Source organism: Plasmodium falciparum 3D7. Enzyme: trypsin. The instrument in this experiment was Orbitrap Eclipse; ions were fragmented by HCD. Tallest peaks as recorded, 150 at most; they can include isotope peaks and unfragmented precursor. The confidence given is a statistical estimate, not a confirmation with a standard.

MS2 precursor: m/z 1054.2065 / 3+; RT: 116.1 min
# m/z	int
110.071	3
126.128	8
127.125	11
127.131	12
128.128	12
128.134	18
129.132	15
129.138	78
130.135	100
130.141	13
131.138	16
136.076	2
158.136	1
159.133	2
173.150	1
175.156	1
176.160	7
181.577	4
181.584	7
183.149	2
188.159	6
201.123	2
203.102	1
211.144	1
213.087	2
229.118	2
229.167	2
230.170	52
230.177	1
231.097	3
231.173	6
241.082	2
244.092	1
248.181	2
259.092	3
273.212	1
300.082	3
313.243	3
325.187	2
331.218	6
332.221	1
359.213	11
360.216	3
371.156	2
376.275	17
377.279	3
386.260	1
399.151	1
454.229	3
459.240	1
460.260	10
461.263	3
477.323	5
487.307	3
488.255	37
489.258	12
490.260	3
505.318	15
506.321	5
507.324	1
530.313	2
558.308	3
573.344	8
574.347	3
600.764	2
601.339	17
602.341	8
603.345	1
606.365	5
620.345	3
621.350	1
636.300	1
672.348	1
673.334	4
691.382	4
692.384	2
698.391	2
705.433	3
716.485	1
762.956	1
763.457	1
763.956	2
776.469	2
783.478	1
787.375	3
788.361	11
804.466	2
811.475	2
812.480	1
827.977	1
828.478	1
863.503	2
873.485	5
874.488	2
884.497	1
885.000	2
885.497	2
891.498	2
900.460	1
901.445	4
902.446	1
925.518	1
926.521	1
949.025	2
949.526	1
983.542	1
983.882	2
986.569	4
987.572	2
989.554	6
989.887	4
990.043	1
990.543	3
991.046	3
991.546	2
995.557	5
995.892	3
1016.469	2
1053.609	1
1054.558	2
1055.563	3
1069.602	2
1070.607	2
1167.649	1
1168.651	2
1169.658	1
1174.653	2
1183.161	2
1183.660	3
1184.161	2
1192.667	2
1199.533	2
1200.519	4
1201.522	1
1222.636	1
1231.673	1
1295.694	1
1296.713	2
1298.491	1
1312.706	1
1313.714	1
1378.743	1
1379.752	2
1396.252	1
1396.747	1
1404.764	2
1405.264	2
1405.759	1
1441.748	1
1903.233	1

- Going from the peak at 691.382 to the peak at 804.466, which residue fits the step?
  A gap of 113.084 fits leucine or isoleucine (L/I), residue mass 113.084.

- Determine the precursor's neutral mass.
  Using (m/z − 1.00728) × 3, the mass is 3159.598 Da.

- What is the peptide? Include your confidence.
  [TMT6plex]-EEIPINELK[TMT6plex]ENQT[Phospho]IS[Phospho]LADEK[TMT6plex]
ID confidence: confident, 99%

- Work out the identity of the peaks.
  130.135 -> tag reporter, 129.138 -> tag reporter, 230.170 -> tag ion, 488.255 -> b2, 128.134 -> tag reporter, 376.275 -> y1, 601.339 -> b3, 131.138 -> tag reporter, 129.132 -> tag reporter, 505.318 -> y2, 130.141 -> tag reporter, 127.131 -> tag reporter, 128.128 -> tag reporter, 489.258 -> b2 isotope, 359.213 -> b1, 127.125 -> tag reporter, 460.260 -> a2, 602.341 -> b3 isotope, 126.128 -> tag reporter, 573.344 -> a3, 231.173 -> tag ion isotope, 331.218 -> a1, 506.321 -> y2 isotope, 873.485 -> y6-H3PO4, 691.382 -> y4, 986.569 -> y7-H3PO4, 620.345 -> y3, 377.279 -> y1 isotope, 490.260 -> b2 2nd isotope, 991.046 -> b13-H3PO4++ 2nd isotope, 574.347 -> a3 isotope, 487.307 -> y2-H2O, 454.229 -> int PINE, 990.543 -> b13-H3PO4++ isotope, 360.216 -> b1 isotope, 461.263 -> a2 isotope, 987.572 -> y7-H3PO4 isotope, 874.488 -> y6-H3PO4 isotope, 698.391 -> b4, 885.000 -> b11++ isotope, 692.384 -> y4 isotope, 885.497 -> b11++ 2nd isotope, 804.466 -> y5, 325.187 -> int PIN, 811.475 -> b5, 763.956 -> b9++ 2nd isotope, 991.546 -> b13-H3PO4++ 3rd isotope, 1168.651 -> b8 isotope, 926.521 -> b6 isotope, 812.480 -> b5 isotope, 1167.649 -> b8, 603.345 -> b3 2nd isotope, 925.518 -> b6, 621.350 -> y3 isotope, 763.457 -> b9++ isotope, 1169.658 -> b8 2nd isotope, 762.956 -> b9++, 507.324 -> y2 2nd isotope, 990.043 -> b13-H3PO4++, 332.221 -> a1 isotope, 884.497 -> b11++, 783.478 -> a5

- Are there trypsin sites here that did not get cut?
  Missed cleavages: 1; C-terminal to K9.

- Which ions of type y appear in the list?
  y1, y2, y3, y4 and y5.